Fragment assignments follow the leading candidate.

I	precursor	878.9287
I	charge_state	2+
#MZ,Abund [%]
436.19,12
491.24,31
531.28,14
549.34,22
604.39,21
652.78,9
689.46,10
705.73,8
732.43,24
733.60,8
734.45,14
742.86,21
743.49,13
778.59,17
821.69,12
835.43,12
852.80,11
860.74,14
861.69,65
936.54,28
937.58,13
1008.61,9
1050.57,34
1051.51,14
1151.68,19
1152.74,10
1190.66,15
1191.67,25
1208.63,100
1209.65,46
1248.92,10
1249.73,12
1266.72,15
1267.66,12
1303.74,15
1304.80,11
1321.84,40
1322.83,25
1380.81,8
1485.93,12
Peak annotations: 1208.63 -> y11, 1209.65 -> y11 M+1, 1321.84 -> y12, 1050.57 -> y9, 491.24 -> y4, 936.54 -> y8, 1191.67 -> y11-NH3, 1322.83 -> y12 M+1, 732.43 -> y6, 549.34 -> b5, 742.86 -> y13 2+, 604.39 -> y5, 1151.68 -> y10, 778.59 -> y14 2+, 1303.74 -> y12-H2O, 1190.66 -> y11-H2O, 1266.72 -> b12, 531.28 -> b5-H2O, 1051.51 -> y9 M+1, 937.58 -> y8 M+1, 436.19 -> b4, 1249.73 -> b12-NH3, 1267.66 -> b12 M+1, 1304.80 -> y12-H2O M+1, 1152.74 -> y10 M+1, 689.46 -> b7-H2O, 733.60 -> y6 M+1, 1380.81 -> b13
Best match: NSAYLGTNGFQINETK (99%)
Modifications: none
Formula: C76H117N21O27
Theoretical neutral mass: 1755.8428 Da
Precursor error: +0.0 ppm
Intensity explained: 77%
Bond coverage: 11 of 15
Source protein: UDP-N-acetylmuramoyl-L-alanyl-D-glutamate--L-lysine ligase (murE, P65479)
Location: 131-146
Order taken from the database: N1-S2, G9-F10, E14-K16

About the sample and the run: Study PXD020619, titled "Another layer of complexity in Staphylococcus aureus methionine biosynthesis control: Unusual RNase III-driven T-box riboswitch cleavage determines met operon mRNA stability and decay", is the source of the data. Sample: Staphylococcus aureus subsp. aureus str. Newman. Enzyme: trypsin. MS2 resolution: low (0.5 m/z tolerance).